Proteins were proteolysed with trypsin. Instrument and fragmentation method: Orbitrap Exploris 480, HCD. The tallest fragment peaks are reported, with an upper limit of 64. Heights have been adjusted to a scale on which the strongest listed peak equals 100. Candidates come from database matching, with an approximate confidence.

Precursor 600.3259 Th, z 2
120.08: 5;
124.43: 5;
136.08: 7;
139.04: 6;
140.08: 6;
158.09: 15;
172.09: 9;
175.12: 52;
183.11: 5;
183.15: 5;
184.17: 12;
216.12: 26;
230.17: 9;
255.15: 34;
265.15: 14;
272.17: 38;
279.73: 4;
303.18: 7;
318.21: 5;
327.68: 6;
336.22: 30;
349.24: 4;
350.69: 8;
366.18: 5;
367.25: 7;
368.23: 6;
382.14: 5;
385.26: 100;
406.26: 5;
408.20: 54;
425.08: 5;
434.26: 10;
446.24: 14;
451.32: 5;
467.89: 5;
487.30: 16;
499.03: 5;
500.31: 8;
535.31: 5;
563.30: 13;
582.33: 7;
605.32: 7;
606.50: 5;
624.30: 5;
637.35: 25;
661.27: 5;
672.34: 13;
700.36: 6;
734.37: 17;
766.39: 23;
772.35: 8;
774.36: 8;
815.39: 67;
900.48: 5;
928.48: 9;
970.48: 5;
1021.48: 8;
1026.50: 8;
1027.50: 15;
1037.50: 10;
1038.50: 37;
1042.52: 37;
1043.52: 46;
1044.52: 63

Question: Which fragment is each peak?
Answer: 175.12 = y1 +R, 272.17 = y2 +P, 385.26 = y3 +I, 637.35 = y5 +HD, 766.39 = y6 +E, 434.26 = b1 +(+304.21)-E, 563.30 = b2 +E, 700.36 = b3 +H, 815.39 = b4 +D, 408.20 = b4(2+), 928.48 = b5 +I, 158.09 = y1-NH3, 255.15 = y2-NH3, 367.25 = y3-H2O, 368.23 = y3-NH3, 406.26 = a1, 535.31 = a2, 900.48 = a5, 366.18 = int(HDI), 382.14 = int(EHD)

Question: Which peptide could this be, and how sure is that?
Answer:
1) (+304.21)-EEHDIPR	0.95

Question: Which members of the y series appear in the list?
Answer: y1, y2, y3, y5 and y6.

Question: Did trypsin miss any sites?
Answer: It has none.

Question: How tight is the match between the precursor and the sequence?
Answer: The calculated m/z comes out at 600.3206, for an error of +8.8 ppm.

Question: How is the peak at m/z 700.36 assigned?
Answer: Peak at m/z 700.36, assigned b3: the first 3 residues (EEH), charge 1+.